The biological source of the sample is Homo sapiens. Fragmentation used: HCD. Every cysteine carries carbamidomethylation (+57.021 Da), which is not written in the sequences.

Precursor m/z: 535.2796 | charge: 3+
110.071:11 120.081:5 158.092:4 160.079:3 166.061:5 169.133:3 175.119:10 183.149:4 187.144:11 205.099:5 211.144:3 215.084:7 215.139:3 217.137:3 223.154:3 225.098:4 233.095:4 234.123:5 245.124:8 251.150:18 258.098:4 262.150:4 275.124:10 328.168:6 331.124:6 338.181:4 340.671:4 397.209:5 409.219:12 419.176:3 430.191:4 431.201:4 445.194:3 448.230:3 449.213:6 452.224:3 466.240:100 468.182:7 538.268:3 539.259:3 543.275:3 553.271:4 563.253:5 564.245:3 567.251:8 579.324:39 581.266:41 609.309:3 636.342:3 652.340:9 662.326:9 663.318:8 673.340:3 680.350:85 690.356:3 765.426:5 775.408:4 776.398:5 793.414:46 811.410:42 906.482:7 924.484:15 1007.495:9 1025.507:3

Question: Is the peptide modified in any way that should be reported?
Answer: No, none to report.

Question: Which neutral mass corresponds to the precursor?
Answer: The expression (m/z − 1.00728) × 3 evaluates to 1602.817 Da.

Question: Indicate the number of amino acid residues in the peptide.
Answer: 14 residues long.

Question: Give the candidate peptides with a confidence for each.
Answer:
#1 IHSNEVIMTIGFSR: secure, 99%

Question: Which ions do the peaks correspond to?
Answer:
  175.119 y1
  262.150 y2
  409.219 y3
  466.240 y4
  579.324 y5
  811.410 y7
  251.150 b2
  338.181 b3
  452.224 b4
  581.266 b5
  340.671 b6^2
  793.414 b7
  397.209 b7^2
  1025.507 b9
  158.092 y1-NH3
  245.124 y2-NH3
  448.230 y4-H2O
  449.213 y4-NH3
  906.482 y8-H2O
  563.253 b5-H2O
  564.245 b5-NH3
  662.326 b6-H2O
  775.408 b7-H2O
  776.398 b7-NH3
  1007.495 b9-H2O
  223.154 a2
  553.271 a5
  765.426 a7
  187.144 internal-TI-CO
  205.099 internal-MT-CO
  215.084 internal-MT-H2O
  215.139 internal-TI
  225.098 internal-HS
  233.095 internal-MT
  331.124 internal-SNE
  430.191 internal-SNEV
  468.182 internal-HSNE
  110.071 H immonium
  120.081 F immonium